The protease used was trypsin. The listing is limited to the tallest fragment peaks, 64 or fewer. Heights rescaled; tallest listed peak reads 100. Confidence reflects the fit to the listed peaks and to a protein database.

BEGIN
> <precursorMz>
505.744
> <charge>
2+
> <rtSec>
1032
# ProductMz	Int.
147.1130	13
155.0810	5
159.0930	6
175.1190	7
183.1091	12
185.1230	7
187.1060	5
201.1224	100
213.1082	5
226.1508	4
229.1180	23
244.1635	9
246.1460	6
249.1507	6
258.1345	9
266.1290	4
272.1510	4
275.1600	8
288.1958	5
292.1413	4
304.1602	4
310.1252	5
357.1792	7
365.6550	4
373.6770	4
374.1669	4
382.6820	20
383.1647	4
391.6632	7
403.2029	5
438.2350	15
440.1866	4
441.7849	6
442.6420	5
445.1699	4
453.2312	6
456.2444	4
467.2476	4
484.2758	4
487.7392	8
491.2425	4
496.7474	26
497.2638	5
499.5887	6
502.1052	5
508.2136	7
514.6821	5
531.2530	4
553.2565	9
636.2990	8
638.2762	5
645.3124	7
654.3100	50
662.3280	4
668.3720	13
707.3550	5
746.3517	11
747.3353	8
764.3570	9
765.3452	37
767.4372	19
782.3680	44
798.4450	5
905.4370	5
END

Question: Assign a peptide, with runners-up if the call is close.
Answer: DLQTDYQK
Reliability: confident, 99%

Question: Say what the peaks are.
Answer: 147.1130 y1 | 438.2350 y3 | 553.2565 y4 | 654.3100 y5 | 782.3680 y6 | 229.1180 b2 | 357.1792 b3 | 636.2990 y5-H2O | 764.3570 y6-H2O | 765.3452 y6-NH3 | 382.6820 y6-H2O++ | 201.1224 a2

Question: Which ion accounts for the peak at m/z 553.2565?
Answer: That's y4 at m/z 553.2565, in other words the last 4 residues (DYQK), charge 1+.

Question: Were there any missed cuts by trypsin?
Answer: There are none.

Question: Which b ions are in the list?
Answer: b2 and b3.